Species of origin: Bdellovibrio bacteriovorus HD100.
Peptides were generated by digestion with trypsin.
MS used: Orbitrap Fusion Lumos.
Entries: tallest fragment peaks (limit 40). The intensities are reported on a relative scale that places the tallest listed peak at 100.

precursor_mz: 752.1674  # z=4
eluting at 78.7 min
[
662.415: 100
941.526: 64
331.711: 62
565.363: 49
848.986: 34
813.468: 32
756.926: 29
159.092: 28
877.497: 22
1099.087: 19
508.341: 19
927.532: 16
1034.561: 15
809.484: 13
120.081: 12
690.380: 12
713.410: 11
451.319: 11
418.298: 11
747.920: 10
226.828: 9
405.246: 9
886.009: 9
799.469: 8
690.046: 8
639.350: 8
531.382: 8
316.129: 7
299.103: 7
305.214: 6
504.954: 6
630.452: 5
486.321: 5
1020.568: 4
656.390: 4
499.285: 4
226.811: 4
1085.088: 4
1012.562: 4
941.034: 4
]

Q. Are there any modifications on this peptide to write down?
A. Yes. Reportable: a TMTpro tag on the N-terminus and a TMTpro tag on K22.

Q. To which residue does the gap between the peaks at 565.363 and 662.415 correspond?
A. The residue mass of proline (P) is 97.053, which matches the gap of 97.052.

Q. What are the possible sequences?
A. [TMTpro]-ILVGQRPENNSLAGQWEFPGGK[TMTpro], secure, 99%

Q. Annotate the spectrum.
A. y1 451.319 | y2 508.341 | y3 565.363 | y4 662.415 | y4²⁺ 331.711 | y5 809.484 | y5²⁺ 405.246 | b1 418.298 | b2 531.382 | b3 630.452 | b6²⁺ 486.321 | b9²⁺ 656.390 | b10²⁺ 713.410 | b11²⁺ 756.926 | b12²⁺ 813.468 | b13²⁺ 848.986 | b14²⁺ 877.497 | b15²⁺ 941.526 | b16²⁺ 1034.561 | b17²⁺ 1099.087 | int(WE) 316.129 | imm F 120.081 | imm W 159.092 | cleaved tag 305.214

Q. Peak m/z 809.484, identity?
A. m/z 809.484: y5, the last 5 residues (FPGGK), charge 1+.

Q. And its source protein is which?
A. 8-oxo-dGTP diphosphatase (mutT, Q6MPX4), residues 35 to 56.

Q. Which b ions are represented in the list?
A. b1, b2, b3, b6, b9, b10, b11, b12, b13, b14, b15, b16 and b17.

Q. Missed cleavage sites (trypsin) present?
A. No site was missed.